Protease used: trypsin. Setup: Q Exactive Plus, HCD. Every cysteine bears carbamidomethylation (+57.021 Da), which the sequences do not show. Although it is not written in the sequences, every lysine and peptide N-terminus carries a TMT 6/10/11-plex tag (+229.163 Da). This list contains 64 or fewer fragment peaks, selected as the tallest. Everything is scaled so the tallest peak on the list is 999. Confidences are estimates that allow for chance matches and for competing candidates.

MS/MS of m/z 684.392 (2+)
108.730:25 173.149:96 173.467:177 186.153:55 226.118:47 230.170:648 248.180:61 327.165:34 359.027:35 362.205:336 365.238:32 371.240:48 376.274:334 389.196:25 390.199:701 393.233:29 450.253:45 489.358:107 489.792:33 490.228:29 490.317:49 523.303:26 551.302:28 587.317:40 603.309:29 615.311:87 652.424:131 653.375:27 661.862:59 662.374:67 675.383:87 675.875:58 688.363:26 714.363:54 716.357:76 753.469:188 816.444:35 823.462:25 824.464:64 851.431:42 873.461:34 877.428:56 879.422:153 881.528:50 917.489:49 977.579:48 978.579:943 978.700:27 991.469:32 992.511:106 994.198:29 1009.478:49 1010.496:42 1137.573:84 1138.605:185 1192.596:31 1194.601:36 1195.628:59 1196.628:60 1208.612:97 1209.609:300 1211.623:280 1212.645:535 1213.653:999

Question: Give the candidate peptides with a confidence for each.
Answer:
1. CPQTYIK, secure

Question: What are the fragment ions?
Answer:
226.118: int PQ
230.170: cleaved tag
327.165: int PQT
362.205: a1
376.274: y1
390.199: b1
489.358: y2
489.792: y6++
490.228: int PQTY
587.317: a3
603.309: int PQTYI
615.311: b3
652.424: y3
675.383: precursor-H2O++
675.875: precursor-NH3++
688.363: a4
716.357: b4
753.469: y4
851.431: a5
879.422: b5
881.528: y5
978.579: y6
992.511: b6

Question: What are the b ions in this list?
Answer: b1, b3, b4, b5 and b6.

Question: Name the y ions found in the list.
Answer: y1, y2, y3, y4, y5 and y6.

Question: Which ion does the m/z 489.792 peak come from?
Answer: It is y6++ at m/z 489.792: the last 6 residues (PQTYIK), charge 2+.

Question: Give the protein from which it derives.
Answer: Amidohydrolase-related domain-containing protein (CTHT_0051770, G0SDH2, Chaetomium thermophilum), residues 219 to 225.